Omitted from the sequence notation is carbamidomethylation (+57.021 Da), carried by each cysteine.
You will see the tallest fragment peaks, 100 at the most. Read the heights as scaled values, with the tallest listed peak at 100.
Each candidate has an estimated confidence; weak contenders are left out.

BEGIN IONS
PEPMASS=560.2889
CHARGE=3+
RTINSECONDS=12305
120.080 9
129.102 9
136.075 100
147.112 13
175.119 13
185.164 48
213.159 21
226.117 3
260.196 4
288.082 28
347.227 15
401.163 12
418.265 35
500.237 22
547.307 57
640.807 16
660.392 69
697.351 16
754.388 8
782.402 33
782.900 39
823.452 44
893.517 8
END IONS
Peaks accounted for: 129.102 -> y1-H2O | 136.075 -> immonium Y | 147.112 -> y1 | 185.164 -> a2 | 213.159 -> b2 | 260.196 -> y2 | 288.082 -> internal DGD | 347.227 -> y3 | 401.163 -> internal LDGD | 418.265 -> y4 | 500.237 -> b5 | 547.307 -> y5 | 660.392 -> y6 | 823.452 -> y7
Likeliest peptide: VLDGDLDQYLEASLK (confidence 50%); VLDGDIDQYLEASLK (confidence 50%)
These differ only by I and L, which have the same mass.
Precursor neutral mass: 1677.845 Da

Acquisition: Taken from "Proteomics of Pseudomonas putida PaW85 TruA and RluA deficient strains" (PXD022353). Origin (species): Pseudomonas putida KT2440. Conditions of this sample: strain: PaW85 (KT2440 isogenic); material: whole cells; genotype: wild type; medium: M9 glucose + casamino acids; time: mid-log phase. Peptides were produced with trypsin as the protease. Spectra from LTQ Orbitrap XL.